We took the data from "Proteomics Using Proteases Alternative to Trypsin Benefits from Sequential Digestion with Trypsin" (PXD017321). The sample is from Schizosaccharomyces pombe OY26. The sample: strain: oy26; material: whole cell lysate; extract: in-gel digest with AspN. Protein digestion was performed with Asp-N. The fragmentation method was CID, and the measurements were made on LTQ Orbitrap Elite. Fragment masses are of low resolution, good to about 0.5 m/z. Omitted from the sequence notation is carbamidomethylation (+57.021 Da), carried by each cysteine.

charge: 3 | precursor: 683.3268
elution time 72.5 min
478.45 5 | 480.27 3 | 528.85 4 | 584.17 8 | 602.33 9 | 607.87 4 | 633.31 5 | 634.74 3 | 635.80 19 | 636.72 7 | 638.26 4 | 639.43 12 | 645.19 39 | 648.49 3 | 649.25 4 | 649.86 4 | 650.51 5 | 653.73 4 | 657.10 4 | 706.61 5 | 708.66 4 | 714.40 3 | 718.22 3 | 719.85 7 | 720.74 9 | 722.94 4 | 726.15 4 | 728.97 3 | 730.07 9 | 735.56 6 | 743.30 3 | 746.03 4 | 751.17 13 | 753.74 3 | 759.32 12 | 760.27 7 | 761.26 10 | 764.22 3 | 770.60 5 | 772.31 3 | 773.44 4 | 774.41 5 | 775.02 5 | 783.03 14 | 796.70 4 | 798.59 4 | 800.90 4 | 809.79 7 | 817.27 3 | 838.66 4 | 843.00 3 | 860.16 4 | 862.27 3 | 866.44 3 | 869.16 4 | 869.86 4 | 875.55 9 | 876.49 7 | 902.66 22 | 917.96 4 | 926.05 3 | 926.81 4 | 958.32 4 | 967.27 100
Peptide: PVESEHFETLQLHAGQEP
Conf.: 99%
Next best: none found
PTMs: none
Matched intensity: 38%
Protein: Homocysteine synthase (met17, O13326)
Protein's organism: Schizosaccharomyces pombe
Residues whose order the peaks leave open: P1-Q11, H13-Q16
Marked peaks: b16^3 (602.33), y6 (638.26), b17^3 (645.19), y7 (751.17), b16^2 (902.66), b17^2 (967.27)